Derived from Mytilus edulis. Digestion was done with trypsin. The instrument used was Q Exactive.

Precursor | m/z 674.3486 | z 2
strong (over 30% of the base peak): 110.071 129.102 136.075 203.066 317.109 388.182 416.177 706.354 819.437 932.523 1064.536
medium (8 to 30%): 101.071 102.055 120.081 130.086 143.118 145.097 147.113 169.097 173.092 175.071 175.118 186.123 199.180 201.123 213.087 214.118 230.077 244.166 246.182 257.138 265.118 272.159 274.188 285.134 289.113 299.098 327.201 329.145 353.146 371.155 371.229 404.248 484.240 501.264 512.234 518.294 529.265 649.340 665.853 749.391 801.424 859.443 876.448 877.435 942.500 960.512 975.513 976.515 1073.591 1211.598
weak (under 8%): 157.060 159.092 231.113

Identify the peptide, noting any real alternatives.
SDNVLLGMNGTVK
Certainty: 99%

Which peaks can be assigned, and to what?
706.354,y7
819.437,y8
932.523,y9
317.109,b3
129.102,y1-18
416.177,b4
388.182,a4
203.066,b2
186.123,internal NV-28
147.113,y1
518.294,y5
404.248,y4
130.086,y1-17
529.265,b5
512.234,b5-17
214.118,internal NV
246.182,y2
230.077,internal DN
175.071,a2
501.264,y5-17
289.113,a3
801.424,y8-18
201.123,internal TV
299.098,b3-18
329.145,internal DNV
327.201,internal NVL

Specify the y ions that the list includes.
y1, y2, y4, y5, y7, y8 and y9.

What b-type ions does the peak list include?
b2, b3, b4 and b5.

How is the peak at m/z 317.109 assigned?
The identity of the m/z 317.109 peak is b3: the first 3 residues (SDN), charge 1+.